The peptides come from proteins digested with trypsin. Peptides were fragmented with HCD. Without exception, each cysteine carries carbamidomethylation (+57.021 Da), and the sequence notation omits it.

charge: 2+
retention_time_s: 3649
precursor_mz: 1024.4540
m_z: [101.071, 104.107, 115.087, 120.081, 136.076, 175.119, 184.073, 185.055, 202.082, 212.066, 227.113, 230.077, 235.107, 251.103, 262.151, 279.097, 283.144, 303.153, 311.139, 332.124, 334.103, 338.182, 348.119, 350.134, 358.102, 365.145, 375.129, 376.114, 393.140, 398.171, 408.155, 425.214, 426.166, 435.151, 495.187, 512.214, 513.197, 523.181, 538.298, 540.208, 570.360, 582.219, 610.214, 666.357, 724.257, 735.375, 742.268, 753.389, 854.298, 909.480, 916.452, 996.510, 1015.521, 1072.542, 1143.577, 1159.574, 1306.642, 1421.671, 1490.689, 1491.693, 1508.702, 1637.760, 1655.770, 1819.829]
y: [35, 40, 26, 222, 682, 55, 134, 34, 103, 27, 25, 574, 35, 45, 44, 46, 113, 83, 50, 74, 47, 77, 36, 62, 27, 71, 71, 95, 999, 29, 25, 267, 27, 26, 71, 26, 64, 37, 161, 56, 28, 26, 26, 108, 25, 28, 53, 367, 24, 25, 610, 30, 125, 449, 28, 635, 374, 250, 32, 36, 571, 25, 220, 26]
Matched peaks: 338.182: y2; 425.214: y3; 538.298: y4; 666.357: y5; 753.389: y6; 916.452: y7; 1015.521: y8; 1072.542: y9; 1159.574: y10; 1306.642: y11; 1421.671: y12; 1508.702: y13; 1655.770: y14; 230.077: b2; 393.140: b3; 540.208: b4; 742.268: b6; 735.375: y6-H2O; 1490.689: y13-H2O; 1637.760: y14-H2O; 212.066: b2-H2O; 375.129: b3-H2O; 376.114: b3-NH3; 523.181: b4-NH3; 610.214: b5-NH3; 724.257: b6-H2O; 202.082: a2; 365.145: a3; 512.214: a4; 235.107: FS internal; 251.103: YS internal; 279.097: DY internal; 283.144: YF-CO internal; 311.139: YF internal; 332.124: FSD-H2O internal; 350.134: FSD internal; 398.171: YFS internal; 426.166: DYF internal; 513.197: DYFS internal; 101.071: immonium Q; 120.081: immonium F; 136.076: immonium Y; 1491.693: y13-H2O iso1
Leading candidate: NDYFSDFSGVYSQISRY
Conf.: almost certain, 99%
Mods: none
Molecular formula: C93H126N22O31
Theoretical neutral mass: 2046.8959 Da
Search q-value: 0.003
Specificity: one end was not made by the enzyme